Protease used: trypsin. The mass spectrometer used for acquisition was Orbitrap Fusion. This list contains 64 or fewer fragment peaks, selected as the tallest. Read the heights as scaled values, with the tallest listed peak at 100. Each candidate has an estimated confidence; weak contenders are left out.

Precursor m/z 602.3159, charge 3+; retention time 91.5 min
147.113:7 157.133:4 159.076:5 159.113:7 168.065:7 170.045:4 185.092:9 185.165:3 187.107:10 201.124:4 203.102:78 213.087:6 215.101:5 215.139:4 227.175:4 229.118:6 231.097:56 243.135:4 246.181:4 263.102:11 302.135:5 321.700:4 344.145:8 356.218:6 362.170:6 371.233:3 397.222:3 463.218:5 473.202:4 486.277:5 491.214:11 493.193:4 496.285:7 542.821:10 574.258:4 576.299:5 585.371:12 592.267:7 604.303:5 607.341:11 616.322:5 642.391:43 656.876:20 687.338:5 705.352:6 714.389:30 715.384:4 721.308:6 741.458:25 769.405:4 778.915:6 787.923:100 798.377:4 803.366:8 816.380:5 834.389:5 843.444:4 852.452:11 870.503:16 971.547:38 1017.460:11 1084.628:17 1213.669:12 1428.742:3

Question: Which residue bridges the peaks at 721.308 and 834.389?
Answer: The spacing comes out at 113.081. That corresponds to leucine or isoleucine (L/I), residue mass 113.084.

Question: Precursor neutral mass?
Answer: The expression (m/z − 1.00728) × 3 evaluates to 1803.926 Da.

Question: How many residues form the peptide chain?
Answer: Its length is 16 residues.

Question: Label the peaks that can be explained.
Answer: 147.113: y1, 246.181: y2, 585.371: y5, 642.391: y6, 321.700: y6^2+, 741.458: y7, 371.233: y7^2+, 870.503: y8, 971.547: y9, 486.277: y9^2+, 1084.628: y10, 542.821: y10^2+, 1213.669: y11, 607.341: y11^2+, 656.876: y12^2+, 714.389: y13^2+, 787.923: y14^2+, 852.452: y15^2+, 231.097: b2, 493.193: b4, 721.308: b6, 834.389: b7, 778.915: y14-H2O^2+, 843.444: y15-H2O^2+, 213.087: b2-H2O, 816.380: b7-H2O, 203.102: a2, 187.107: internal DV-CO, 201.124: internal VE-CO, 215.101: internal DV, 215.139: internal LT, 229.118: internal VE, 243.135: internal EL, 263.102: internal FD, 344.145: internal DVE, 362.170: internal FDV, 397.222: internal GPNK, 491.214: internal EFDV

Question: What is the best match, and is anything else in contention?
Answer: TEFDVELTEVGPNKVK (99%)

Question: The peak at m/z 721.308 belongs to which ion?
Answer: At m/z 721.308: b6, corresponding to the first 6 residues (TEFDVE), charge 1+.

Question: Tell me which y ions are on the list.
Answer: y1, y2, y5, y6, y7, y8, y9, y10, y11, y12, y13, y14 and y15.

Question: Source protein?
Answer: Large ribosomal subunit protein bL12 (rplL, A0A3E2V0Z2, Enterocloster citroniae), residues 56 to 71 (not unique: other genes encoding it, 2).